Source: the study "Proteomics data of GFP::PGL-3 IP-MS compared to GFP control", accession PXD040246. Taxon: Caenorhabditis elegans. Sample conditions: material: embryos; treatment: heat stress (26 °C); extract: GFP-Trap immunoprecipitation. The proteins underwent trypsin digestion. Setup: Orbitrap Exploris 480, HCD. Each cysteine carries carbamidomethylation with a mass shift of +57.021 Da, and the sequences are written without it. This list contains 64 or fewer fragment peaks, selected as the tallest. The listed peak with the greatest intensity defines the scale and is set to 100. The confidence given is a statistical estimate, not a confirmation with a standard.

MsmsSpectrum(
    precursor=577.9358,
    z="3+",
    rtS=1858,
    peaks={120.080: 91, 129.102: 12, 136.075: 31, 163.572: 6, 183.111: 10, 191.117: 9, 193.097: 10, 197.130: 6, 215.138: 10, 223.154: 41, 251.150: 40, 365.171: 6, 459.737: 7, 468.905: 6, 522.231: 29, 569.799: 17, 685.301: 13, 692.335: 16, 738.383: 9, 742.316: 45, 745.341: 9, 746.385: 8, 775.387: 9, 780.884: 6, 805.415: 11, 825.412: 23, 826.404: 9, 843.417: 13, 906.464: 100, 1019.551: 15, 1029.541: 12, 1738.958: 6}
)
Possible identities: {"ELIRDESFGYGCGTK": "90%"}
Modifications: only the fixed ones
Calculated monoisotopic mass: 1730.7934 Da
Error: -4.5 ppm
Matched intensity: 45%
Cleavages seen: 5 of 14
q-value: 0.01
From protein: DNA polymerase (pola-1, C7IVS4)
Residues: 416-430
Taxon: Caenorhabditis elegans
Precursor neutral mass: 1730.786 Da
Residues whose order the peaks leave open: E1-L2, I3-S7, G11-K15
Matched peaks: y5 522.231, y6 685.301, y7 742.316, y13^2 745.341, b7 843.417, y1-H2O 129.102, b6-H2O 738.383, b7-H2O 825.412, a2 215.138, imm F 120.080, imm Y 136.075